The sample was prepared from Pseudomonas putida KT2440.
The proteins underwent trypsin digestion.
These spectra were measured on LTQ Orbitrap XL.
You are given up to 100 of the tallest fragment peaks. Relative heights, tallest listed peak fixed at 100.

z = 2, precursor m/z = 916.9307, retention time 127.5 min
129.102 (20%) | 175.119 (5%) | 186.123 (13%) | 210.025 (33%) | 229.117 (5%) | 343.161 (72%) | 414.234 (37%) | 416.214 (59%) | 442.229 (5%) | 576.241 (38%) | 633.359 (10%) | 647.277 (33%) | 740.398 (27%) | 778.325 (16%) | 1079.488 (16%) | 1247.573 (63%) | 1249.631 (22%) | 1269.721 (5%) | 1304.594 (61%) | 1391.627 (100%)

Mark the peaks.
129.10: y1-H2O; 186.12: y2-H2O; 229.12: b2; 343.16: b3; 414.23: a4; 416.21: y4; 442.23: b4; 576.24: y5; 647.28: y6; 778.33: y7; 1079.49: y10; 1247.57: y12; 1304.59: y13; 1391.63: y14

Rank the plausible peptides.
LDNVSGPASTLMAC[Carbamidomethyl]PDGK (confidence 0.99)

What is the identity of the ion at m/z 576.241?
The peak at m/z 576.241 is y5: the last 5 residues (CPDGK), charge 1+.

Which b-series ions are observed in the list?
b2, b3 and b4.

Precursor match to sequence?
Theory gives m/z 916.9295; the error is then +1.3 ppm.

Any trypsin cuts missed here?
No site was missed.